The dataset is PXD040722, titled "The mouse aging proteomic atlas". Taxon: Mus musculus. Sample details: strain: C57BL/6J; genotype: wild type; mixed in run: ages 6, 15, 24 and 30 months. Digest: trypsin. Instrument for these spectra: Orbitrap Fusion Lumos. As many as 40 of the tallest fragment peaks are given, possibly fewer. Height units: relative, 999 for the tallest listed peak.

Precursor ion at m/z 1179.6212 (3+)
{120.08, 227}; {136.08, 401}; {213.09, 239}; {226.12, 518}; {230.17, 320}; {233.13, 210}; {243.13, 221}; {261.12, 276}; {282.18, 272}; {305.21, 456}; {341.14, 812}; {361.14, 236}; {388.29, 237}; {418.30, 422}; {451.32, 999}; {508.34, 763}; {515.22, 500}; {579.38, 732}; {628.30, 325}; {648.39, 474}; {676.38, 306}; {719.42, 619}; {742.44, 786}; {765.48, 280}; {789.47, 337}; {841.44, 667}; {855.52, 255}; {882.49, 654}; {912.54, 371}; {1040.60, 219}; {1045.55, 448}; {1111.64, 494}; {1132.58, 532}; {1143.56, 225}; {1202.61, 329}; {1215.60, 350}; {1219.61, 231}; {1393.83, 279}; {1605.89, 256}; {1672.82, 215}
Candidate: [TMTpro]-TLEAYYSSPQDLPYPDPAIAQFSVQK[TMTpro] 99%
Modifications: a TMTpro tag on the N-terminus and a TMTpro tag on K26
Chemical formula: C151[13C]14H248N32[15N]4O49
Bonds covered: 13 of 25
Protein match: Heat shock 70 kDa protein 4 (Hspa4, Q61316)
Location: 441-466
Taxon: Mus musculus
Measured neutral mass: 3535.842 Da
Cleavage: one end was not made by the enzyme
Order not shown by the fragments: T1-E3, P9-L12, P13-I19, S23-V24
Assigned peaks:
| m/z | ion |
|---|---|
| 451.32 | y1 |
| 341.14 | int. PQD |
| 579.38 | y2 |
| 882.49 | b5 |
| 719.42 | b4 |
| 1132.58 | b7 |
| 226.12 | int. PQ |
| 1111.64 | y7 |
| 648.39 | b3 |
| 305.21 | whole tag |
| 1045.55 | b6 |
| 136.08 | immonium Y |
| 912.54 | y5 |
| 765.48 | y4 |
| 261.12 | int. PY |
| 282.18 | int. PAI |
| 213.09 | int. PD |
| 1219.61 | b8 |
| 120.08 | immonium F |
| 243.13 | int. LE |
| 1040.60 | y6 |
| 1672.82 | b12 |
| 233.13 | int. PY-28 |